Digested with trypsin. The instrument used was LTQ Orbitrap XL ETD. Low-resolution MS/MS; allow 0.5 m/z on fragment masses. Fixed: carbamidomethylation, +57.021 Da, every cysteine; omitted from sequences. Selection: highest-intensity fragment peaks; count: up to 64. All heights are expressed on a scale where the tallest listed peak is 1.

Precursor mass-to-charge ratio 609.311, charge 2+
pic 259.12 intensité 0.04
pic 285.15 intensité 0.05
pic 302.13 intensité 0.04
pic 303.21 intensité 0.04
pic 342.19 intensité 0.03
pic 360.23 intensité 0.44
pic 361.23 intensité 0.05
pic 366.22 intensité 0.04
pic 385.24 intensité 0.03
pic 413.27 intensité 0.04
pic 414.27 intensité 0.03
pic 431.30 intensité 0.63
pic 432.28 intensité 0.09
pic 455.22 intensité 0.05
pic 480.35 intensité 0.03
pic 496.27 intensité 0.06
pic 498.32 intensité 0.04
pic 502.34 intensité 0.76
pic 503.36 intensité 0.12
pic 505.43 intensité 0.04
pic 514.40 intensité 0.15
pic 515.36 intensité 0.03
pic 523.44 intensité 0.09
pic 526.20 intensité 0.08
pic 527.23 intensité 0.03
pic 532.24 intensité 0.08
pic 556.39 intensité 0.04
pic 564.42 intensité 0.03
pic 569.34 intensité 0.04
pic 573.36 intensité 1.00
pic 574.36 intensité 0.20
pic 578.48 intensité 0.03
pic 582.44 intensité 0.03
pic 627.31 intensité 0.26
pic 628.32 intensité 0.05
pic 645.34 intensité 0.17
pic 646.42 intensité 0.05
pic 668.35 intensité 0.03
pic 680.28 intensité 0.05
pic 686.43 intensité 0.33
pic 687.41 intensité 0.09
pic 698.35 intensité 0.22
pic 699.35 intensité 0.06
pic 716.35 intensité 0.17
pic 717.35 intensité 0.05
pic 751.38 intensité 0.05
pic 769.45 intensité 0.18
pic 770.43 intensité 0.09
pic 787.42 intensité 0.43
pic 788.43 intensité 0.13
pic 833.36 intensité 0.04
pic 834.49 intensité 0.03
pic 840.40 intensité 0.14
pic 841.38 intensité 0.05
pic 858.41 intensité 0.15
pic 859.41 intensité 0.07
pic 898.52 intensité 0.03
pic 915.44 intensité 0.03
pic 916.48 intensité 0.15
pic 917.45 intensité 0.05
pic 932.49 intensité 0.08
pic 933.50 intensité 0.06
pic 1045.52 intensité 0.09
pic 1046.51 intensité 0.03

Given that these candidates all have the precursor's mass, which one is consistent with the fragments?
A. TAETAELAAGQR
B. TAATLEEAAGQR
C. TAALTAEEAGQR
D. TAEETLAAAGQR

Best fit: D
Counting the matched b and y ions gives 12 for A, 10 for B, 8 for C and 16 for D.

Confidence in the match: high, 99%
Peaks accounted for: 302.13 b3+, 303.21 y2+, 342.19 y3-H2O+, 360.23 y3+, 361.23 y3+ isotope, 431.30 y4+, 432.28 y4+ isotope, 502.34 y5+, 503.36 y5+ isotope, 514.40 y10-H2O++ or b5-H2O+, 523.44 y10++, 532.24 b5+, 556.39 y6-NH3+, 573.36 y6+, 574.36 y6+ isotope, 627.31 b6-H2O+, 628.32 b6-H2O+ isotope, 645.34 b6+, 646.42 b6+ isotope, 686.43 y7+, 687.41 y7+ isotope, 698.35 b7-H2O+, 699.35 b7-H2O+ isotope, 716.35 b7+, 717.35 b7+ isotope, 769.45 b8-H2O+ or y8-H2O+, 787.42 y8+, 788.43 y8+ isotope, 840.40 b9-H2O+, 841.38 b9-H2O+ isotope, 858.41 b9+, 859.41 b9+ isotope, 898.52 y9-H2O+, 915.44 b10+, 916.48 y9+, 917.45 y9+ isotope, 1045.52 y10+, 1046.51 y10+ isotope